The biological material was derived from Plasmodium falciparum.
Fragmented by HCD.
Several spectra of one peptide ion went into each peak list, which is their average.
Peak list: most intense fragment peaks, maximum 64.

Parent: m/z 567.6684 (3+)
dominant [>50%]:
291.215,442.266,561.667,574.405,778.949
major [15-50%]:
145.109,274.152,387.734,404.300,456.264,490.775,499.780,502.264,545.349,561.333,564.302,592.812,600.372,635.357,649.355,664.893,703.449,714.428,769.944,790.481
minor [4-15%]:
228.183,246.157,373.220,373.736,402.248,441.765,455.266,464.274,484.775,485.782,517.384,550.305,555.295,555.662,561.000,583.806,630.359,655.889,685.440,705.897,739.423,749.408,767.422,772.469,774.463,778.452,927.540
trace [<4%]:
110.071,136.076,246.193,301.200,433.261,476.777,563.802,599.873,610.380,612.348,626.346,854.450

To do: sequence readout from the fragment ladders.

With m/z 567.6684 and charge 3+, the precursor has a neutral mass of 1699.983 Da.

y ladder, starting at 19.018 for water plus a proton, read from the C-terminus:
y1 291.215: +272.197 = K(+144.10)
y2 404.300: +113.085 = L/I
y3 517.384: +113.084 = L/I
y4 574.405: +57.021 = G
y5 703.449: +129.044 = E
y6 790.481: +87.032 = S
y7 927.540: +137.059 = H
From the final y ion to the whole peptide (MH+): 773.45 = a gap, not read here

b-ion series, N-terminus onward, starting at 1.007 (a proton):
b1 274.152: +273.145 = E with the terminal +144.10
b2 373.220: +99.068 = V
b3 502.264: +129.044 = E
b4 774.463: +272.199 = K(+144.10)

The peptide comes out as [iTRAQ4plex]-EVEK[iTRAQ4plex]HSEGLLK[iTRAQ4plex], calculated mass 1699.983 Da. Telling L from I takes more than these masses.

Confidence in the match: 0.99
Fragment annotation:
ion	m/z
y1	291.22
y2	404.30
y3	517.38
y4	574.41
y5	703.45
y6	790.48
y7	927.54
y7²⁺	464.27
y8²⁺	600.37
y9²⁺	664.89
y10²⁺	714.43
b1	274.15
b2	373.22
b3	502.26
b4	774.46
b4²⁺	387.73
b5²⁺	456.26
b6²⁺	499.78
b7²⁺	564.30
b8²⁺	592.81
b9²⁺	649.36
b10²⁺	705.90
y5-H2O	685.44
y6-H2O	772.47
y7-H2O²⁺	455.27
y9-H2O²⁺	655.89
b6-H2O²⁺	490.78
b7-H2O²⁺	555.30
b8-H2O²⁺	583.81
a1	246.16
precursor-H2O³⁺	561.67
internal-EK[iTRAQ4plex]	402.25
internal-EK[iTRAQ4plex]HS	626.35
immonium H	110.07
whole tag	145.11